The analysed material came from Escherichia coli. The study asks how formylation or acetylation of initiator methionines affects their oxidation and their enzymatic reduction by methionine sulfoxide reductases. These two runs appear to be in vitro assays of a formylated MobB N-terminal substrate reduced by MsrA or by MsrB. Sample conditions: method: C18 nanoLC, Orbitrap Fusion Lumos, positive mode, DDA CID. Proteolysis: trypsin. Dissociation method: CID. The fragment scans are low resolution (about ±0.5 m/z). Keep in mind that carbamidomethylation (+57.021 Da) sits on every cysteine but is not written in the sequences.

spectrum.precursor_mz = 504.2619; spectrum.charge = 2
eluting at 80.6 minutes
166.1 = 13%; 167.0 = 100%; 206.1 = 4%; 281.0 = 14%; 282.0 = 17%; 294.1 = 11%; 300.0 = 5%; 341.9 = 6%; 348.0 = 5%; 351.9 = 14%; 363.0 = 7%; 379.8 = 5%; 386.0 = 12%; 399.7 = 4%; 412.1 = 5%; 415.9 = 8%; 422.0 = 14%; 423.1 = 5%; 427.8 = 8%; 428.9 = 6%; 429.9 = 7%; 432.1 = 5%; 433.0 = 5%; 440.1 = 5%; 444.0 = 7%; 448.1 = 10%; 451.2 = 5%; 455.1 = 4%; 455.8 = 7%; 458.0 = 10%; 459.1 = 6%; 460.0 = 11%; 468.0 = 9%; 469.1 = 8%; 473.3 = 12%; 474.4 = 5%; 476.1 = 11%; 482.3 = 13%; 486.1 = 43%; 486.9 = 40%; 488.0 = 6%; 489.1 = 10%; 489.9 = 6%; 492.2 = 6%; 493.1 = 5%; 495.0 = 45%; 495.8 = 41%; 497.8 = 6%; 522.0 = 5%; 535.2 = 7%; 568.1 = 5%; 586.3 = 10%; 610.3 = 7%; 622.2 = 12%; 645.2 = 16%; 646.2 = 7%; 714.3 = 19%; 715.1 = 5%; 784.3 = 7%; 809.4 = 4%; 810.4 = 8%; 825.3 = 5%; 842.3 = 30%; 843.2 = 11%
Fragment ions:
166.1	y1
294.1	y3
386.0	b4
422.0	y4
423.1	y4 M+1
455.1	b5-H2O
473.3	b5
474.4	b5 M+1
495.0	precursor-H2O 2+
535.2	y5
586.3	b6
622.2	y6
714.3	b7
715.1	b7 M+1
825.3	b9-NH3
842.3	b9
843.2	b9 M+1
Candidates, best first:
1) SALNSLQGAF | 98%
Modified residues: none | Formula: C44H70N12O15 | Error: +0.9 ppm | Explained intensity: 28% | Cleavages seen: 5 of 9 | Protein: tRNA modification GTPase MnmE (mnmE, Q8XB41) | Protein's organism: Escherichia coli | Termini: one end was not made by the enzyme | Order not shown by the fragments: S1-N4, G8-A9